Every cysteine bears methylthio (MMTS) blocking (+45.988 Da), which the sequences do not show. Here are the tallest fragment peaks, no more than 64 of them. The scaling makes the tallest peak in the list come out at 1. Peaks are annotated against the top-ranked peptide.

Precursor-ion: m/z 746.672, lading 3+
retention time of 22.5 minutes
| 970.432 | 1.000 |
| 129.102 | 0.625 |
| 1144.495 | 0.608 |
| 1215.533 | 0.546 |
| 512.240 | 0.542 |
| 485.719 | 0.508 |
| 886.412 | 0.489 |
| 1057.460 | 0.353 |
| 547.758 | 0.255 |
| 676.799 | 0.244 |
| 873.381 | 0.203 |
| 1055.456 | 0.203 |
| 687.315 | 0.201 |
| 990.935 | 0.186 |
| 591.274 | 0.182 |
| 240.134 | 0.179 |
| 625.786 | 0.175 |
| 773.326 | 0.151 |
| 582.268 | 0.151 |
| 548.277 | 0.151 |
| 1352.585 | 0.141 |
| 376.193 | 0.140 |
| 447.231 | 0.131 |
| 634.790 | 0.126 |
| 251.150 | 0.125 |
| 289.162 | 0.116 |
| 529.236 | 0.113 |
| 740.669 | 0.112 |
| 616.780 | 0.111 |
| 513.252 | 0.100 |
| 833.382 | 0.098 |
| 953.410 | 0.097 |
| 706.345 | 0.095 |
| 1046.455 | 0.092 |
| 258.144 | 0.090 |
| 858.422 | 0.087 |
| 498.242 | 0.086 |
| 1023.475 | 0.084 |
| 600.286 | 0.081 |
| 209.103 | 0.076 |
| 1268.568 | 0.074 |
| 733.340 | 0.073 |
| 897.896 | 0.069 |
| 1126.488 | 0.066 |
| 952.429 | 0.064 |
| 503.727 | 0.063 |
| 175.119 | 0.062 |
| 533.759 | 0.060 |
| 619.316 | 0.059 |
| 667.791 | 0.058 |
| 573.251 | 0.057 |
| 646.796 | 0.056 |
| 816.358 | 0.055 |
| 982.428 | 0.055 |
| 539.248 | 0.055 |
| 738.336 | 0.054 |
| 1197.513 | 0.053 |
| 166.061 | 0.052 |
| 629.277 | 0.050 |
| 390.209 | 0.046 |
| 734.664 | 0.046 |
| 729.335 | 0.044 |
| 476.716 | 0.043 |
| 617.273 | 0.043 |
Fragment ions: {"175.119": "y1", "289.162": "y3", "376.193": "y4", "513.252": "y5", "600.286": "y6", "687.315": "y7", "816.358": "y8", "873.381": "y9", "970.432": "y10", "485.719": "y10^2", "1057.460": "y11", "529.236": "y11^2", "1144.495": "y12", "1215.533": "y13", "1352.585": "y14", "676.799": "y14^2", "733.340": "y15^2", "833.382": "y17^2", "897.896": "y18^2", "990.935": "y20^2", "1055.456": "y21^2", "258.144": "b2", "573.251": "b5", "773.326": "b7", "886.412": "b8", "1023.475": "b9", "512.240": "b9^2", "547.758": "b10^2", "591.274": "b11^2", "1268.568": "b12", "634.790": "b12^2", "582.268": "y6-18", "952.429": "y10-18", "953.410": "y10-17", "476.716": "y10-18^2", "1126.488": "y12-18", "1197.513": "y13-18", "667.791": "y14-18^2", "982.428": "y20-17^2", "1046.455": "y21-18^2", "240.134": "b2-18", "503.727": "b9-17^2", "539.248": "b10-17^2", "625.786": "b12-18^2", "858.422": "a8", "740.669": "precursor-18^3", "209.103": "int. HA", "251.150": "int. LH"}
Assignment: KEGEEAELHASSPGESSHSGGR 0.99
Mods: none | Share of listed intensity explained: 84% | Taxon: Marchantia polymorpha

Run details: Taxonomy: Marchantia polymorpha. Peptides were generated by digestion with trypsin. Mass spectrometer: Orbitrap Exploris 480. Fragmentation method: HCD.